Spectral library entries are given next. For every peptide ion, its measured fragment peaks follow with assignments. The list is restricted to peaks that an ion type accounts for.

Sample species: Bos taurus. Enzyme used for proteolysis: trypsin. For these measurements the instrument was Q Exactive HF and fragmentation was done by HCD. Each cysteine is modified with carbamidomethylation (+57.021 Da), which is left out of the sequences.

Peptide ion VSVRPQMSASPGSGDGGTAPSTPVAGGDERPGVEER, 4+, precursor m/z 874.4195
{155.08, 5%} = internal PG;
{175.12, 7%} = y1;
{242.11, 7%} = internal SPG;
{304.16, 13%} = y2;
{414.16, 24%} = internal PGSGD;
{442.28, 13%} = b4;
{486.25, 6%} = y8^2+;
{667.39, 5%} = b6;
{686.34, 5%} = y6;
{734.36, 12%} = y14^2+;
{798.43, 10%} = b7;
{818.04, 8%} = y26^3+;
{828.40, 5%} = y16^2+;
{876.93, 57%} = y17^2+;
{885.45, 6%} = b8;
{912.46, 13%} = y18^2+;
{956.50, 29%} = b9;
{962.97, 7%} = y19^2+;
{991.48, 6%} = y20^2+;
{1015.53, 10%} = a10;
{1019.99, 13%} = y21^2+;
{1025.50, 14%} = b10-H2O;
{1043.53, 100%} = b10;
{1077.50, 6%} = y22^2+;
{1106.01, 8%} = y23^2+;
{1197.59, 8%} = b12;
{1742.82, 5%} = b19
ID confidence: 99%